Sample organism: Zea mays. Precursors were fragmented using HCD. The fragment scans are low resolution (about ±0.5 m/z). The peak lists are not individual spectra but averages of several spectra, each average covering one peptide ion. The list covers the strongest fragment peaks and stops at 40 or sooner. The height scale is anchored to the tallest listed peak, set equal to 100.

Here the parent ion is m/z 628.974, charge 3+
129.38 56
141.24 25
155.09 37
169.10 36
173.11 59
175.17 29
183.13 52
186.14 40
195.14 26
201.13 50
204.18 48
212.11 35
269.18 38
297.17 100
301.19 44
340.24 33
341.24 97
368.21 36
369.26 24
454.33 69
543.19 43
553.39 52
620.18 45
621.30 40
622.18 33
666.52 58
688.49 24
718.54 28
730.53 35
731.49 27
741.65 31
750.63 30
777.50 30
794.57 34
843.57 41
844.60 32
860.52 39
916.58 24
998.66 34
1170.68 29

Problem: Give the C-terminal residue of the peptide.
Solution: Lysine, K.

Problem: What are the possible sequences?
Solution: EAGGAEEAGDGFQLVIHGK
P(correct): 99%

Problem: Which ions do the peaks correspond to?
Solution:
  173.11 a2
  183.13 b2-H2O
  186.14 y2-H2O
  201.13 b2
  204.18 y2
  297.17 b4-H2O
  341.24 y3
  368.21 b5-H2O
  454.33 y4
  553.39 y5
  666.52 y6
  750.63 y14 2+
  794.57 y7
  998.66 y9
  1170.68 y11